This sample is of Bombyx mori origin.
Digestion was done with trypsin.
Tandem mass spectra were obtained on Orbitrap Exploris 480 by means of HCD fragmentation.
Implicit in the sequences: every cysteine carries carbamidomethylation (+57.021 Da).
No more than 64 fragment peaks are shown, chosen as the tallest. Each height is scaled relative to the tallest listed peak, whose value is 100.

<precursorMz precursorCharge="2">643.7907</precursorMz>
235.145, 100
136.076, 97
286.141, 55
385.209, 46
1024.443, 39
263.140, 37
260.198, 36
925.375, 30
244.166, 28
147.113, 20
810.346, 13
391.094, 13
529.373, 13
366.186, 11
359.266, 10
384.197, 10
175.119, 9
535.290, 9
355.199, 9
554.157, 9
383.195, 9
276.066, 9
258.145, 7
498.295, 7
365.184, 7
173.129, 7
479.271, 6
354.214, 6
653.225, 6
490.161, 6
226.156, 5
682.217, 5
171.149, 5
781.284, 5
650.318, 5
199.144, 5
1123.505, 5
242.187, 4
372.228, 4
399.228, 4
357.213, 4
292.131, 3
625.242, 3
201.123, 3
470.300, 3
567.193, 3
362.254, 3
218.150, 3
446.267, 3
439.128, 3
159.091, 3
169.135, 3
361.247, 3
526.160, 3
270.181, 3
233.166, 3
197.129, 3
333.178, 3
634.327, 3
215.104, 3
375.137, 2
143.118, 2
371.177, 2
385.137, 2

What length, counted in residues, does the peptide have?
Residue count: 10.

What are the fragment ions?
147.113 -> y1 | 244.166 -> y2 | 372.228 -> y3 | 535.290 -> y4 | 650.318 -> y5 | 810.346 -> y6 | 925.375 -> y7 | 1024.443 -> y8 | 1123.505 -> y9 | 263.140 -> b2 | 226.156 -> y2-H2O | 354.214 -> y3-H2O | 355.199 -> y3-NH3 | 235.145 -> a2 | 171.149 -> int. VV-CO | 199.144 -> int. VV | 215.104 -> int. VD | 276.066 -> int. DC | 292.131 -> int. YQ | 375.137 -> int. VDC | 391.094 -> int. DCD | 439.128 -> int. CDY | 490.161 -> int. VDCD | 554.157 -> int. DCDY | 136.076 -> immonium Y

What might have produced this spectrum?
YVVDCDYQPK (confident, 99%)

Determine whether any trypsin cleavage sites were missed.
No site was missed.